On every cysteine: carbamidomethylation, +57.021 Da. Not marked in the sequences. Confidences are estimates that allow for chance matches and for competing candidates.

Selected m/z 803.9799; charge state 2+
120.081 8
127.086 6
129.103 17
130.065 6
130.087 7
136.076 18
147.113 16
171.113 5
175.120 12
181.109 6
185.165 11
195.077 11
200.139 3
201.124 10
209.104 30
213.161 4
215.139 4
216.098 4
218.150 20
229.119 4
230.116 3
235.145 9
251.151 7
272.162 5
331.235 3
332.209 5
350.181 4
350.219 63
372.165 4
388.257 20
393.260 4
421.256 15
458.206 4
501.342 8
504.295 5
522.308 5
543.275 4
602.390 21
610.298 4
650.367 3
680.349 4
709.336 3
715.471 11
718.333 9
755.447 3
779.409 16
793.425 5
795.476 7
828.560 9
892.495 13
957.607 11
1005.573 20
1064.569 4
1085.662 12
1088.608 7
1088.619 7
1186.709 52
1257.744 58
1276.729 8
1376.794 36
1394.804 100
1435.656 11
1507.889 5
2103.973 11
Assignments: 147.113 -> y1 +K; 218.150 -> y2 +A; 331.235 -> y3 +L; 388.257 -> y4 +G; 501.342 -> y5 +L; 602.390 -> y6 +T; 715.471 -> y7 +I; 828.560 -> y8 +L; 957.607 -> y9 +E; 1085.662 -> y10 +Q; 1186.709 -> y11 +T; 1257.744 -> y12 +A; 1394.804 -> y13 +H; 1507.889 -> y14 +L; 213.161 -> b2 +VL; 350.219 -> b3 +H; 421.256 -> b4 +A; 522.308 -> b5 +T; 650.367 -> b6 +Q; 779.409 -> b7 +E; 892.495 -> b8 +L; 1005.573 -> b9 +I; 1276.729 -> b12 +TLG; 129.103 -> y1-18; 130.087 -> y1-17; 200.139 -> y2-18; 201.124 -> y2-17; 1376.794 -> y13-18; 332.209 -> b3-18; 504.295 -> b5-18; 1088.608 -> b10-18; 185.165 -> a2; 393.260 -> a4; 795.476 -> p-17^2; 171.113 -> internal LG; 181.109 -> internal HA-28; 209.104 -> internal HA; 215.139 -> internal IT; 230.116 -> internal TQ; 251.151 -> internal LH; 272.162 -> internal TLG
Plausible peptides: {"VLHATQELITLGLAK": "99%"}
Mods: none
Elemental formula: C73H127N19O21
Calculated monoisotopic mass: 1605.9454 Da
Error: -0.1 ppm
Cleavages seen: 14 of 14
Precursor neutral mass: 1605.945 Da

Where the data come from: Origin (species): Enterobacter cloacae. Sample conditions: strain: ATCC 23355; material: cell lysate; extract: streptavidin enrichment of click-labelled proteins. Cleavage enzyme: trypsin. Instrument used: Q Exactive Plus. Fragment m/z values are singly charged equivalents where a charge could be assigned, and as recorded otherwise.